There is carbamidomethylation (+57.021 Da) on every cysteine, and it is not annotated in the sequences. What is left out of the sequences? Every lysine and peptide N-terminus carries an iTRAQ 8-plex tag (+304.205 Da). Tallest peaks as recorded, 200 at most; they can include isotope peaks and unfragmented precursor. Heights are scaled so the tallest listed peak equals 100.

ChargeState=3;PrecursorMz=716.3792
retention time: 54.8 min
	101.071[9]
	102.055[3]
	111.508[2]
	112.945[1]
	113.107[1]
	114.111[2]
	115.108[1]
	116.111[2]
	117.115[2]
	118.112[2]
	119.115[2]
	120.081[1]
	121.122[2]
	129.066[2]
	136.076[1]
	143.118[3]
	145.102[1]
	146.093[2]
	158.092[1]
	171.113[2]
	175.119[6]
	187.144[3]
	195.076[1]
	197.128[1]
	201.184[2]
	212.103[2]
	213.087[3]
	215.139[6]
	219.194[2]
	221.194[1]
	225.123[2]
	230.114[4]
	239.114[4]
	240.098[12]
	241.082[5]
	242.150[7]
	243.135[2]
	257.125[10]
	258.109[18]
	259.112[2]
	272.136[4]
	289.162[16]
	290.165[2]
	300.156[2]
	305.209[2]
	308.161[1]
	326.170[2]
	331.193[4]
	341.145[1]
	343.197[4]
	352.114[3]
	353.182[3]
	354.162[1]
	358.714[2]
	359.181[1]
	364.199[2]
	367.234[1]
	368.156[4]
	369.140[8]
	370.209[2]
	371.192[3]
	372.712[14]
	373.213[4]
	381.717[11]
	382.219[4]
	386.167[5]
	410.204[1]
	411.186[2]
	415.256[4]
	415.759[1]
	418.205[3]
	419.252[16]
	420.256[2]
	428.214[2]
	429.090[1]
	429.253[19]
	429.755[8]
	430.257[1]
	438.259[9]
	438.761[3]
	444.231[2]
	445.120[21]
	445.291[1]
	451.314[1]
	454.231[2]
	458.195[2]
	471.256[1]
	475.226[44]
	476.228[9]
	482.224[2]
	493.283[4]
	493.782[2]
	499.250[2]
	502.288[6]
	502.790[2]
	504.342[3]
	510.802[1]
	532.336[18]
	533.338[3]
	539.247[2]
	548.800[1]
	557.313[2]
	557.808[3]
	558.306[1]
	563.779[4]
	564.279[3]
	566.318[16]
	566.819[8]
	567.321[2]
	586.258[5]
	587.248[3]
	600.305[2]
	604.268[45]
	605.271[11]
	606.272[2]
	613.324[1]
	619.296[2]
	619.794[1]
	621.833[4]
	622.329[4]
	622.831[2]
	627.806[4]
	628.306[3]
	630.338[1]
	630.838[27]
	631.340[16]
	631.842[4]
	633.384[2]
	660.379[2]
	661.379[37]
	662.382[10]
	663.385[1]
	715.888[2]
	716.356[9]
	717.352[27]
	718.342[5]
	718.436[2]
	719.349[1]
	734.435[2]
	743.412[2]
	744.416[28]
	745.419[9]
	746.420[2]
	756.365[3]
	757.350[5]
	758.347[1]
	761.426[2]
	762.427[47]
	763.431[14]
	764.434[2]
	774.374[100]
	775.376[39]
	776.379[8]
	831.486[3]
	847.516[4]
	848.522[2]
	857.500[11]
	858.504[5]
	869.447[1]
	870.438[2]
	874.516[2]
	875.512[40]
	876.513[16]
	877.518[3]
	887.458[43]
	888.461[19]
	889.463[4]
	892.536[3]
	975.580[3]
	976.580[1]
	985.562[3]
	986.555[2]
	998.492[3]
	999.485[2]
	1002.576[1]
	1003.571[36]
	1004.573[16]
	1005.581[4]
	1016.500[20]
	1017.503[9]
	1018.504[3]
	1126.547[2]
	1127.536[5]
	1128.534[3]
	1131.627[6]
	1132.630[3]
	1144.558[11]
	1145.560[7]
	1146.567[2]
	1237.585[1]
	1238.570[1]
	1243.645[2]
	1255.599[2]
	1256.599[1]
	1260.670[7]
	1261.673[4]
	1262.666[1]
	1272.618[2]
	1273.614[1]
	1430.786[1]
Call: NLETLQQELGIEGENR
Estimated probability: 99%
Mods: only the fixed ones
Molecular formula: C83[13C]7H151N26[15N]O33
Calculated monoisotopic mass: 2146.1173 Da
Neutral mass: 2146.116 Da
Order taken from the database: none
Peak labels: 175.119 y1, 289.162 y2, 418.205 y3, 475.226 y4, 604.268 y5, 359.181 y6^2, 774.374 y7, 887.458 y8, 444.231 y8^2, 1016.500 y9, 1144.558 y10, 1272.618 y11, 419.252 b1, 532.336 b2, 661.379 b3, 762.427 b4, 875.512 b5, 1003.571 b6, 1131.627 b7, 1260.670 b8, 1430.786 b10, 158.092 y1-NH3, 272.136 y2-NH3, 458.195 y4-NH3, 586.258 y5-H2O, 587.248 y5-NH3, 756.365 y7-H2O, 757.350 y7-NH3, 869.447 y8-H2O, 870.438 y8-NH3, 998.492 y9-H2O, 1126.547 y10-H2O, 1127.536 y10-NH3, 563.779 y10-H2O^2, 1255.599 y11-NH3, 627.806 y11-H2O^2, 744.416 b4-H2O, 857.500 b5-H2O, 985.562 b6-H2O, 1243.645 b8-NH3, 504.342 a2, 633.384 a3, 734.435 a4, 847.516 a5, 975.580 a6, 143.118 LG-CO internal, 171.113 LG internal, 187.144 TL-CO internal, 197.128 TL-H2O internal, 215.139 TL internal, 225.123 LE-H2O internal, 230.114 QE-CO internal, 240.098 QE-H2O internal, 242.150 LQ internal, 243.135 LE internal, 257.125 QQ internal, 258.109 QE internal, 300.156 ELG internal, 343.197 TLQ internal, 353.182 QEL-H2O internal, 368.156 QQE-H2O internal, 370.209 LQQ internal, 371.192 QEL internal, 386.167 QQE internal, 428.214 QELG internal, 471.256 TLQQ internal, 499.250 LQQE internal, 101.071 immonium Q, 102.055 immonium E, 305.209 tag ion, 113.107 tag reporter, 114.111 tag reporter, 115.108 tag reporter, 116.111 tag reporter, 117.115 tag reporter, 118.112 tag reporter, 119.115 tag reporter, 121.122 tag reporter, 259.112 QE internal isotope, 290.165 y2 isotope, 420.256 b1 isotope, 476.228 y4 isotope, 533.338 b2 isotope, 564.279 y10-H2O^2 isotope, 605.271 y5 isotope, 606.272 y5 2nd isotope, 628.306 y11-H2O^2 isotope, 662.382 b3 isotope, 663.385 b3 2nd isotope, 745.419 b4-H2O isotope, 746.420 b4-H2O 2nd isotope, 758.347 y7-NH3 isotope, 763.431 b4 isotope, 764.434 b4 2nd isotope, 775.376 y7 isotope, 776.379 y7 2nd isotope, 848.522 a5 isotope, 858.504 b5-H2O isotope, 876.513 b5 isotope, 877.518 b5 2nd isotope, 888.461 y8 isotope, 889.463 y8 2nd isotope, 976.580 a6 isotope, 986.555 b6-H2O isotope, 999.485 y9-H2O isotope, 1004.573 b6 isotope, 1005.581 b6 2nd isotope, 1017.503 y9 isotope, 1018.504 y9 2nd isotope, 1128.534 y10-NH3 isotope, 1132.630 b7 isotope, 1145.560 y10 isotope, 1146.567 y10 2nd isotope, 1256.599 y11-NH3 isotope, 1261.673 b8 isotope, 1262.666 b8 2nd isotope, 1273.614 y11 isotope

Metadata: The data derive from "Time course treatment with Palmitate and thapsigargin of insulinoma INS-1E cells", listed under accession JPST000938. Sample: Rattus rattus. Conditions of this sample: material: INS-1E insulinoma cells; strain: INS-1E. Digestion was done with trypsin. Instrument used: LTQ Orbitrap Velos. Fragmentation used: HCD.